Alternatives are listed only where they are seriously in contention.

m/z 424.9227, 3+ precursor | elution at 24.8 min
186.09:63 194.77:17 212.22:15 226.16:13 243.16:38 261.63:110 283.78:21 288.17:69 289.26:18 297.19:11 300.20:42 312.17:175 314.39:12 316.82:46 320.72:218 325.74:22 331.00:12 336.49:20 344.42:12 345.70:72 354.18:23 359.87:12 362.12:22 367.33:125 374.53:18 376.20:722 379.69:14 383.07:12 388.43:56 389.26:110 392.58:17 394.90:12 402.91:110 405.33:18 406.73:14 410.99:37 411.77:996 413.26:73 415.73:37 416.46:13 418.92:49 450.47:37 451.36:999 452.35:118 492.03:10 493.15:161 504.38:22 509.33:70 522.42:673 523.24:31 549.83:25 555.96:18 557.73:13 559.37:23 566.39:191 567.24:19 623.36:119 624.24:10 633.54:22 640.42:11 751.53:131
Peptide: [TMTpro]-FGGGQAK[TMTpro] (prob. 99%)
Modifications: a TMTpro tag on the N-terminus and a TMTpro tag on K7 | Molecular formula: C45[13C]14H95N11[15N]4O15 | Mass error: -1.6 ppm | Explained intensity: 57% | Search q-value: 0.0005 | Species: Homo sapiens | Measured neutral mass: 1271.746 Da
Annotation:
186.09 63 none
194.77 17 none
212.22 15 none
226.16 13 none
243.16 38 none
261.63 110 y2²⁺
283.78 21 none
288.17 69 none
289.26 18 none
297.19 11 none
300.20 42 none
312.17 175 b4²⁺
314.39 12 none
316.82 46 none
320.72 218 none
325.74 22 y3²⁺
331.00 12 none
336.49 20 none
344.42 12 none
345.70 72 none
354.18 23 y4²⁺
359.87 12 none
362.12 22 none
367.33 125 b5-H2O²⁺
374.53 18 none
376.20 722 b5²⁺
379.69 14 none
383.07 12 none
388.43 56 none
389.26 110 none
392.58 17 none
394.90 12 none
402.91 110 b6-H2O²⁺ or y6-NH3²⁺
405.33 18 none
406.73 14 none
410.99 37 none
411.77 996 none
413.26 73 none
415.73 37 none
416.46 13 none
418.92 49 none
450.47 37 none
451.36 999 y1
452.35 118 none
492.03 10 none
493.15 161 none
504.38 22 y2-H2O
509.33 70 b2
522.42 673 y2
523.24 31 y2 13C
549.83 25 none
555.96 18 none
557.73 13 none
559.37 23 none
566.39 191 b3
567.24 19 b3 13C
623.36 119 b4
624.24 10 b4 13C
633.54 22 none
640.42 11 none
751.53 131 b5

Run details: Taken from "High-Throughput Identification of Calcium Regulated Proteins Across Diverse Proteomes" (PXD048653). Sample species: Homo sapiens. The digest was prepared with trypsin. Acquisition details: instrument Orbitrap Eclipse, fragmentation CID. MS2 resolution: low (0.5 m/z tolerance).